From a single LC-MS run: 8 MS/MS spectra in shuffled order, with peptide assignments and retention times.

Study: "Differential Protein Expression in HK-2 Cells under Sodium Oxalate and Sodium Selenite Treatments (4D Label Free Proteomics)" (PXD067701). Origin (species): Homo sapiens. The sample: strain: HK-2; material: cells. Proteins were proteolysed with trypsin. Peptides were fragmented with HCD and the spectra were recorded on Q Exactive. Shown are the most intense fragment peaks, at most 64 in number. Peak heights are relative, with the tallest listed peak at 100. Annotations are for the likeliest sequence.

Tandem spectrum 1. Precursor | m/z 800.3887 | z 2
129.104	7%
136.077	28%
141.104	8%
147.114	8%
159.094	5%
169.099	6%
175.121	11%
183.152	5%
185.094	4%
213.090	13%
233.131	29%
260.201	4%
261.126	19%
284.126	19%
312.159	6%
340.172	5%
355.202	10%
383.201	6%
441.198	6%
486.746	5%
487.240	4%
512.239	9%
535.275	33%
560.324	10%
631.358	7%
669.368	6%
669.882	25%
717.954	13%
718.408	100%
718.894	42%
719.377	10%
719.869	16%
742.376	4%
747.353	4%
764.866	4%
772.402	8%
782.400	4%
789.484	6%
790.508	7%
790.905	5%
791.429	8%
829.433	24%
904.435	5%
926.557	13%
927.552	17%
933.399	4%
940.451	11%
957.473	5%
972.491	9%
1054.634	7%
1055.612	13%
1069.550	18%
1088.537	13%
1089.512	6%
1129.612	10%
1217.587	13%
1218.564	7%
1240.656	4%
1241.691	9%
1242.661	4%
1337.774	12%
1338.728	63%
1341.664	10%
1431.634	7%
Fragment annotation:
m/z 829.433: y7
m/z 284.126: b3
m/z 1088.537: y9
m/z 1217.587: y10
m/z 940.451: y8-NH3
m/z 355.202: a4
m/z 560.324: y4
m/z 512.239: b5
m/z 772.402: y6
m/z 147.114: y1
m/z 141.104: a2
m/z 129.104: y1-H2O
m/z 383.201: b4
m/z 169.099: b2
m/z 159.094: imm(W)
m/z 957.473: y8
m/z 764.866: y13++
m/z 260.201: y2
Leading candidate: APDVEMQGPDWNLK
Reliability: 99%
Elution time: 54.4 minutes

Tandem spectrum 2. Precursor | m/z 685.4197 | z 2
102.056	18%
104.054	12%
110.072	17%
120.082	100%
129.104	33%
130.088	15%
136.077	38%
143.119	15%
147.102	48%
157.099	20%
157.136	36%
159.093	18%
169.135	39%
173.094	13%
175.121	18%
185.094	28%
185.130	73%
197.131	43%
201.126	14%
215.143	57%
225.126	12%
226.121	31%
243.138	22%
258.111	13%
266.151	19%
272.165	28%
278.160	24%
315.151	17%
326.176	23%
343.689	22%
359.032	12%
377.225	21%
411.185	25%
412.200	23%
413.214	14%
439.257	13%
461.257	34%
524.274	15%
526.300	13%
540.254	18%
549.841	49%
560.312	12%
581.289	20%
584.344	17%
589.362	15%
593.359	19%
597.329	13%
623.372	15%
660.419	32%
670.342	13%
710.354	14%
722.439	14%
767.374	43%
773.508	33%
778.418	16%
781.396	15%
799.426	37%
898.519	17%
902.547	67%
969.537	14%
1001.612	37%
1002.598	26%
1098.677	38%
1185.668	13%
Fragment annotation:
m/z 185.130: b2
m/z 902.547: y8
m/z 549.841: y10++
m/z 1098.677: y10
m/z 1001.612: y9
m/z 157.136: a2
m/z 773.508: y7
m/z 129.104: y1-H2O
m/z 660.419: y6
m/z 272.165: b3
m/z 278.160: y2
m/z 326.176: PVE internal
m/z 377.225: y3
m/z 593.359: y11++
m/z 102.056: imm(E)
m/z 584.344: y11-H2O++
m/z 130.088: y1-NH3
m/z 597.329: b6
m/z 439.257: PVEL internal
m/z 104.054: imm(M)
Leading candidate: LASPVELALVVMK
Reliability: 99%
Elution time: 139.5 minutes

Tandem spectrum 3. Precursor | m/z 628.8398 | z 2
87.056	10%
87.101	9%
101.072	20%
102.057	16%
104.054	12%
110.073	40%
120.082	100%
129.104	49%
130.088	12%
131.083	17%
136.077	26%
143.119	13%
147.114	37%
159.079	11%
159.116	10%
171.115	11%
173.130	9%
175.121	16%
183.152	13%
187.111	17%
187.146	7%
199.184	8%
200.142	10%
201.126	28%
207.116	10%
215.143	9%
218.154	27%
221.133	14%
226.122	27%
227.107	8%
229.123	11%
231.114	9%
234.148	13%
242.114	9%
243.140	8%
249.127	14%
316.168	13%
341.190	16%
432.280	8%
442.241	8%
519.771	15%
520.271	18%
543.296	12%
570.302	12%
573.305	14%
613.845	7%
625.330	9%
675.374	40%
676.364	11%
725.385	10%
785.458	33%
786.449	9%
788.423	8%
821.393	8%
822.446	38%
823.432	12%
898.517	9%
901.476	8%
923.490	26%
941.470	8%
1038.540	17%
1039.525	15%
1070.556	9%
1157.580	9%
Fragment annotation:
m/z 120.082: imm(F)
m/z 129.104: y1-H2O
m/z 675.374: y7
m/z 822.446: y8
m/z 147.114: y1
m/z 923.490: y9
m/z 187.111: b2
m/z 234.148: y2
m/z 316.168: b3-H2O
m/z 570.302: y11-H2O++
m/z 130.088: y1-NH3
m/z 159.116: a2
m/z 1157.580: y11
m/z 1070.556: y10
m/z 432.280: y4
Leading candidate: VSFTFGADVVSK
Reliability: 99%
Elution time: 63.7 minutes

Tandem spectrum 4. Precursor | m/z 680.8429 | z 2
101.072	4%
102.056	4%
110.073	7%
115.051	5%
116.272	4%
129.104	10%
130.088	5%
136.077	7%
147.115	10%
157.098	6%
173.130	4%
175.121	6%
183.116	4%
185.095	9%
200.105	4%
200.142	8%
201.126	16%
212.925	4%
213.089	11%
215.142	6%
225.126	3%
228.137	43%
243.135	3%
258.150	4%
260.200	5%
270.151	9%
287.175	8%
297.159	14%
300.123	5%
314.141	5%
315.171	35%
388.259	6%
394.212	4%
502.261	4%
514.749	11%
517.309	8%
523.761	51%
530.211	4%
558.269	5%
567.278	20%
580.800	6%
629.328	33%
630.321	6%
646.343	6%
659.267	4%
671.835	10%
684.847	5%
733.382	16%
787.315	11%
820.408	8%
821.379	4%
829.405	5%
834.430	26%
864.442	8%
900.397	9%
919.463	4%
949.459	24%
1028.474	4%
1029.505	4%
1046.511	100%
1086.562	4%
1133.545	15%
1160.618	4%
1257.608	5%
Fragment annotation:
m/z 1046.511: y9
m/z 523.761: y9++
m/z 228.137: b3
m/z 315.171: b4
m/z 629.328: y5-NH3
m/z 834.430: y7
m/z 949.459: y8
m/z 567.278: y10++
m/z 201.126: LS internal
m/z 733.382: y6
m/z 1133.545: y10
m/z 297.159: b4-H2O
m/z 514.749: y9-H2O++
m/z 213.089: PD internal
m/z 129.104: y1-H2O
m/z 147.115: y1
m/z 671.835: precursor-H2O++
m/z 185.095: SP internal
m/z 517.309: y4
m/z 200.142: a3
m/z 287.175: a4
m/z 388.259: y3
m/z 646.343: y5
m/z 157.098: SP-CO internal
m/z 130.088: y1-NH3
m/z 558.269: y10-H2O++
m/z 260.200: y2
m/z 314.141: PDT internal
m/z 300.123: SPD internal
m/z 115.051: b2
m/z 394.212: b5-H2O
m/z 258.150: GLS internal
m/z 102.056: imm(E)
m/z 101.072: imm(Q)
m/z 183.116: LS-H2O internal
m/z 173.130: LS-CO internal
Leading candidate: GGLSPDTSEEQIK
Reliability: 99%
Elution time: 19.8 minutes

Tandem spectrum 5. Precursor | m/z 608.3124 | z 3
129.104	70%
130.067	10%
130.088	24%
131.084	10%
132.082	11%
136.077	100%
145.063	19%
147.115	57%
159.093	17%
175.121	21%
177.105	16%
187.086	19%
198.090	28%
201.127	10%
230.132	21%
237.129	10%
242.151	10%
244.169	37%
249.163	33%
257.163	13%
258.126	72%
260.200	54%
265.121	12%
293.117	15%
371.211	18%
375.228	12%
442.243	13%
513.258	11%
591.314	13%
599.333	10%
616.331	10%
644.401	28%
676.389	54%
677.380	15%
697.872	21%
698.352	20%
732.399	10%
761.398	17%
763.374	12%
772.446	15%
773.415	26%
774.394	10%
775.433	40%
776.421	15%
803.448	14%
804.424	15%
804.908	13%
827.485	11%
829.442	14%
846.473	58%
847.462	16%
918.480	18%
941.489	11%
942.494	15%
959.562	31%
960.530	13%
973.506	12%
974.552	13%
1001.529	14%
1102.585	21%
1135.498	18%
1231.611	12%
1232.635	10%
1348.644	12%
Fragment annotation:
m/z 136.077: imm(Y)
m/z 129.104: y1-H2O
m/z 147.115: y1
m/z 260.200: y2
m/z 198.090: b3-H2O
m/z 130.088: y1-NH3
m/z 697.872: y11++
m/z 1102.585: y9
m/z 145.063: b2
m/z 772.446: y6
m/z 804.424: y14++
m/z 1001.529: y8
m/z 442.243: y7-NH3++
m/z 375.228: y3
m/z 1231.611: y10
m/z 616.331: y10++
Leading candidate: GSAGGVYETTQHFIDIK
Reliability: 99%
Elution time: 50.0 minutes

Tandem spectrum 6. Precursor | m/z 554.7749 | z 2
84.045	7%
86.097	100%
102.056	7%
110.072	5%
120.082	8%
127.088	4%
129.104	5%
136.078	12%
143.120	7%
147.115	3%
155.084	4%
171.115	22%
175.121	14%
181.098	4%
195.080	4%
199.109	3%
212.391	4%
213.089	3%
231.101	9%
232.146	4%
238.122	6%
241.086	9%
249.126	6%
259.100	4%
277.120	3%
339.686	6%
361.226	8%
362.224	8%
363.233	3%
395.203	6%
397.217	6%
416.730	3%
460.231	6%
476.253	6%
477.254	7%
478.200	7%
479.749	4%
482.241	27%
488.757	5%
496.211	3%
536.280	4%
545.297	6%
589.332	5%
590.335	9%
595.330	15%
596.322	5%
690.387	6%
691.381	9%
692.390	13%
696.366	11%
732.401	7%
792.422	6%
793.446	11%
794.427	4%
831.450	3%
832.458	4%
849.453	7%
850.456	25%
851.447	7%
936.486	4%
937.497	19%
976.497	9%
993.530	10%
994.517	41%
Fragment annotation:
m/z 86.097: imm(L/I)
m/z 482.241: y4
m/z 850.456: y8
m/z 171.115: PT-CO internal
m/z 595.330: y5
m/z 175.121: y1
m/z 136.078: imm(Y)
m/z 696.366: y6
m/z 231.101: a2
m/z 241.086: b2-H2O
m/z 102.056: a1
m/z 84.045: imm(E-H2O)
m/z 339.686: y6-H2O++
m/z 397.217: y7++
m/z 395.203: y3
m/z 181.098: PT-H2O internal
m/z 127.088: GP-CO internal
m/z 155.084: GP internal
m/z 232.146: y2
m/z 496.211: b5-H2O
m/z 416.730: y8-H2O++
m/z 199.109: PT internal
Leading candidate: EEGPTLSYGR
Reliability: 99%
Elution time: 20.3 minutes

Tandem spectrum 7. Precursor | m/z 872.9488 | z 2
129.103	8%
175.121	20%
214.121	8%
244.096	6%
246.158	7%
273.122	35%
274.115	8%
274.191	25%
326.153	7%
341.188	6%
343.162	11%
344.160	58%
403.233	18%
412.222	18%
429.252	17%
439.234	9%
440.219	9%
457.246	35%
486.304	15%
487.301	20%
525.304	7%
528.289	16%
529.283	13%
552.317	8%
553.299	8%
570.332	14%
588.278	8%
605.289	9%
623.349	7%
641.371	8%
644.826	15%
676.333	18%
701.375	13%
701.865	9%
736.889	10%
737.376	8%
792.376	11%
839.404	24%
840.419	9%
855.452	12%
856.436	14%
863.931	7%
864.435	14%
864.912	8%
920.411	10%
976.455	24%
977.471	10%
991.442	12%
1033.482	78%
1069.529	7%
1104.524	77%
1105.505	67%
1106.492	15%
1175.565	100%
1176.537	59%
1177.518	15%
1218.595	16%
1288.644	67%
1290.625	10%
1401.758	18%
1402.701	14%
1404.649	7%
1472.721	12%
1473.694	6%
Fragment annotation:
m/z 1175.565: y11
m/z 1033.482: y9
m/z 1104.524: y10
m/z 1288.644: y12
m/z 344.160: b4
m/z 457.246: b5
m/z 273.122: b3
m/z 274.191: y2
m/z 839.404: y7
m/z 976.455: y8
m/z 175.121: y1
m/z 676.333: y6
m/z 403.233: y3
m/z 429.252: a5
m/z 644.826: y12++
m/z 570.332: b6
m/z 864.435: precursor-NH3++
m/z 701.375: y13++
m/z 736.889: y14++
m/z 440.219: b5-NH3
m/z 439.234: b5-H2O
m/z 605.289: y5
m/z 641.371: b7
m/z 588.278: y11++
m/z 552.317: b6-H2O
m/z 553.299: b6-NH3
m/z 326.153: b4-H2O
m/z 863.931: precursor-H2O++
m/z 623.349: b7-H2O
Leading candidate: SGQALLAAGHYASDEVR
Reliability: 99%
Elution time: 25.3 minutes

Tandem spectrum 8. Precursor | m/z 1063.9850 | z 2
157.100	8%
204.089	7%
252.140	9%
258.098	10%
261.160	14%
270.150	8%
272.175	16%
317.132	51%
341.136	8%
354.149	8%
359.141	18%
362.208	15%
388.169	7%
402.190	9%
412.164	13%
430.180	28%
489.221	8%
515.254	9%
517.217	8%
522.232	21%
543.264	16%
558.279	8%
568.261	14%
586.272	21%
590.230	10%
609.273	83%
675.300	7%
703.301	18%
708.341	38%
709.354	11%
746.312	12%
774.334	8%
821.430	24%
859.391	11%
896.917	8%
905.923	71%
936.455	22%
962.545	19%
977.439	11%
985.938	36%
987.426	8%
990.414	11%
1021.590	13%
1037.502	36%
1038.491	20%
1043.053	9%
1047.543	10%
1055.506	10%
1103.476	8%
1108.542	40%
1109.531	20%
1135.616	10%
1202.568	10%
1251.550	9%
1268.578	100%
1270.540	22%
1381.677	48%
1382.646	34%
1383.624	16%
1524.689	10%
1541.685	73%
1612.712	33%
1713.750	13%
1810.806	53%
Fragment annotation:
m/z 1268.578: y11
m/z 609.273: y5
m/z 1541.685: y13
m/z 905.923: y16++
m/z 317.132: b3
m/z 1381.677: y12
m/z 1108.542: y10
m/z 708.341: y6
m/z 985.938: y17++
m/z 1037.502: y9
m/z 1612.712: y14
m/z 430.180: C(+57.02)PTA internal
m/z 821.430: y7
m/z 936.455: y8
m/z 586.272: b6
m/z 522.232: y4
m/z 359.141: C(+57.02)PT internal
m/z 703.301: PTAC(+57.02)IC(+57.02) internal
m/z 543.264: PTAC(+57.02)I internal
m/z 362.208: y3
m/z 568.261: b6-H2O
m/z 261.160: y2
m/z 746.312: b7
m/z 859.391: b8
m/z 1251.550: y11-NH3
m/z 558.279: a6
m/z 157.100: b2
m/z 270.150: PTA internal
m/z 896.917: y16-H2O++
Leading candidate: GVC(+57.02)PTAC(+57.02)IC(+57.02)ATDIVSC(+57.02)TNK
Reliability: 99%
Elution time: 50.7 minutes